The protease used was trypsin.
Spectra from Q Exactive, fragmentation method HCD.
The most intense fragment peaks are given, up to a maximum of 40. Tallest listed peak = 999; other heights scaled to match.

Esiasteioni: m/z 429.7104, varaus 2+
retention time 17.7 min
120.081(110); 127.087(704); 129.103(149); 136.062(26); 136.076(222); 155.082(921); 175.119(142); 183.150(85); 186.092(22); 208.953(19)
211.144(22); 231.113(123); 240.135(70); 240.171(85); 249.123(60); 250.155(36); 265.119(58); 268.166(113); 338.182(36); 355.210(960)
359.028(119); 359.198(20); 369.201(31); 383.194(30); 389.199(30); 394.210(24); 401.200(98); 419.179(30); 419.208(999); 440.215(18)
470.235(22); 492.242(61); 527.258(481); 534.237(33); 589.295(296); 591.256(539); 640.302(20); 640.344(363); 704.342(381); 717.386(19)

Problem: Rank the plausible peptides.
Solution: GPLGDPM(ox)R [confident]

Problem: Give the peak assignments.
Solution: y1 175.119, y3 419.208, y4 534.237, y5 591.256, y6 704.342, y7^2+ 401.200, b2 155.082, b3 268.166, b5 440.215, y3-CH4SO 355.210, y4-CH4SO 470.235, y5-CH4SO 527.258, y6-CH4SO 640.344, y7-CH4SO^2+ 369.201, b3-H2O 250.155, a2 127.087, a3 240.171, int(PL-CO) 183.150, int(PL) 211.144, int(PLGD) 383.194